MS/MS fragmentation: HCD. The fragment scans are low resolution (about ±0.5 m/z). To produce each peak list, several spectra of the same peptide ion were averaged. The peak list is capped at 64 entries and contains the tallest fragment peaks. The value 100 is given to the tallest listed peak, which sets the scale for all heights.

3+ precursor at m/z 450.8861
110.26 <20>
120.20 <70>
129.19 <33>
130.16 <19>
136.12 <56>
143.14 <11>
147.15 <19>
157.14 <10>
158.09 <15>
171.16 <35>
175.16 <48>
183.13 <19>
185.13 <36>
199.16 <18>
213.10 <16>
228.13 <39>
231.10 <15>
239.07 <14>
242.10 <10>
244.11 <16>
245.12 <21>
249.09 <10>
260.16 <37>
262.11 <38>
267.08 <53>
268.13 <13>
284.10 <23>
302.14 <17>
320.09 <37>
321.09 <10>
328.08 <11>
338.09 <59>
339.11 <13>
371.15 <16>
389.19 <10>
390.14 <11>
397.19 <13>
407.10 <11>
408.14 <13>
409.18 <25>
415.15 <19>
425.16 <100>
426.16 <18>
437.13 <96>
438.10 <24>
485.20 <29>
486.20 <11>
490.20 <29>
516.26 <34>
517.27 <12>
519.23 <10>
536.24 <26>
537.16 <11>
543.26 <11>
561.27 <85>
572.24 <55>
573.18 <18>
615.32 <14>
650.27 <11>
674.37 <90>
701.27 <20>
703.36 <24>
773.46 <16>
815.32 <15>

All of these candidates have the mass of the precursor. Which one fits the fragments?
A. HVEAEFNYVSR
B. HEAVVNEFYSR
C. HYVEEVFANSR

Answer: B
b and y ion matches: 6 for A, 15 for B and 2 for C.

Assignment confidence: 0.99
Marked peaks:
mz,ion
120.20,Imm-F
136.12,Imm-Y
158.09,y1-17
175.16,y1
213.10,y3^2
239.07,a2
244.11,y2-18
245.12,y2-17
249.09,b2-18
262.11,y2
267.08,b2
320.09,b3-18
338.09,b3
390.14,b7^2
408.14,y6^2 or y3-17
409.18,a4
425.16,y3
426.16,y3 M+1
437.13,b4
438.10,b4 M+1
536.24,b5
537.16,b5 M+1
543.26,y9^2
572.24,y4
573.18,y4 M+1
650.27,b6
701.27,y5
815.32,y6